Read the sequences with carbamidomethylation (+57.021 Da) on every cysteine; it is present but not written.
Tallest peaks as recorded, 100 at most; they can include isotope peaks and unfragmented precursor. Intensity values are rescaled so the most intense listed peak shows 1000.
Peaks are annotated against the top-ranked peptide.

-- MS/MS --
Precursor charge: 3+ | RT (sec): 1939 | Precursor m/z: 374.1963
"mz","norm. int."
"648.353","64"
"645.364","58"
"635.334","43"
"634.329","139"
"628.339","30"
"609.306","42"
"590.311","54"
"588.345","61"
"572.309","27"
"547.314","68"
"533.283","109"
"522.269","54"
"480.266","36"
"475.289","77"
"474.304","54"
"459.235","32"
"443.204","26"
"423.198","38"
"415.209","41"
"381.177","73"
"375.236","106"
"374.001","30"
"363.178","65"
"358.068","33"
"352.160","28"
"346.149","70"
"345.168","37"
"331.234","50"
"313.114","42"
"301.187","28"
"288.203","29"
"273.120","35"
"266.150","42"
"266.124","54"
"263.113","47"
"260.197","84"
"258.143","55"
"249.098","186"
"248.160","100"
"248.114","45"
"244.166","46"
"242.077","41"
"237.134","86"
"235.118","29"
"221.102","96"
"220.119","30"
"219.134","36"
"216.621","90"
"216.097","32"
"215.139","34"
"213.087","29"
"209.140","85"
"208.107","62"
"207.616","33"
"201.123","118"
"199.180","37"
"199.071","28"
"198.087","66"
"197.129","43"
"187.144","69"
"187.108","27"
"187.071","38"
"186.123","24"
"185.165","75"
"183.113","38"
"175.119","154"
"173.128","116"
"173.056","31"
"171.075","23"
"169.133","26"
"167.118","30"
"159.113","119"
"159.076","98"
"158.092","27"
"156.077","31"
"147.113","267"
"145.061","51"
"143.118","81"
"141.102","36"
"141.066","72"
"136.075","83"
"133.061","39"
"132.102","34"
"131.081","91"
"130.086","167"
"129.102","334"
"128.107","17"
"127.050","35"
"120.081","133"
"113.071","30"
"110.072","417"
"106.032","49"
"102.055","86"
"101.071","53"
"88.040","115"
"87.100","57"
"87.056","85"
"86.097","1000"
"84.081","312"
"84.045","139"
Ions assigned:
y1 +K: 147.11
y2 +L: 260.20
y3 +A: 331.23
y5 +GS: 475.29
y6 +D: 590.31
b2 +QH: 266.12
b3 +P: 363.18
b7(2+): 352.16
y1-H2O: 129.10
y1-NH3: 130.09
y4-NH3(2+): 201.12
y6-H2O: 572.31
b2-H2O: 248.11
b2-NH3: 249.10
b3-H2O: 345.17
b3-NH3: 346.15
b4-NH3: 443.20
a1: 101.07
int(GSA-H2O): 198.09
int(GSA): 216.10
int(PPA): 266.15
int(PPAD): 381.18
imm Q-NH3: 84.05
imm K-NH3: 84.08
imm L/I: 86.10
imm D: 88.04
imm H: 110.07
imm L/I+i: 87.10
Candidate peptides:
1) QHPPADGSALK - 0.99
Molecular formula: C48H77N15O16
Monoisotopic mass: 1119.5673 Da
Matched intensity: 50%
Backbone bonds with an ion: 8 of 10
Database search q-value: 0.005
Taxon: Danio rerio
Neutral mass: 1119.567 Da
Termini: one end was not made by the enzyme

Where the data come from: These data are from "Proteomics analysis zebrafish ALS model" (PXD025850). Sample origin: Danio rerio. Recorded for this sample: material: whole larvae; time: 6 days post fertilization. The digesting enzyme was trypsin. Instrument for these spectra: Q Exactive.